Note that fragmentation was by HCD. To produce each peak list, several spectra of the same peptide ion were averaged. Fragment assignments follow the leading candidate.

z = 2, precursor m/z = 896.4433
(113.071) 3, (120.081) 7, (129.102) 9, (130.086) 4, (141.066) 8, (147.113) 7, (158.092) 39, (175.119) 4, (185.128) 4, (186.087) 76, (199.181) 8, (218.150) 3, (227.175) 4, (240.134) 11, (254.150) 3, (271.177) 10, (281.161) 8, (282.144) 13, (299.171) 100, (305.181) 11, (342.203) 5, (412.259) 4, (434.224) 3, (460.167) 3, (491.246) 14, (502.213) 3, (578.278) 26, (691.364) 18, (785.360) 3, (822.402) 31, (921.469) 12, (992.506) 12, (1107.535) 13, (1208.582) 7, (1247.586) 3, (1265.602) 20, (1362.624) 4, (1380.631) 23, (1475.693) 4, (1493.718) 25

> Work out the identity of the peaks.
299.171: b3, 186.087: b2, 158.092: a2, 822.402: y8, 578.278: y6, 1493.718: y15, 1380.631: y14, 1265.602: y13, 691.364: y7, 491.246: y5, 282.144: b3-NH3, 1107.535: y11, 921.469: y9, 992.506: y10, 305.181: y3, 271.177: a3, 129.102: y1-H2O, 281.161: b3-H2O, 199.181: int(IL-CO), 1208.582: y12, 147.113: y1, 342.203: int(ILD), 130.086: y1-NH3, 1362.624: y14-H2O, 227.175: int(IL), 185.128: int(AI), 1475.693: y15-H2O, 412.259: b4, 218.150: y2, 1247.586: y13-H2O, 434.224: y4

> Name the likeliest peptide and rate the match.
NAILDGTDAVMLSGESAK
Match confidence: secure, 99%

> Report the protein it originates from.
Pyruvate kinase I (pykF, P0AD61), residues 300 to 317.

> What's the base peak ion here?
The signal at m/z 299.171 corresponds to b3, namely the first 3 residues (NAI), charge 1+.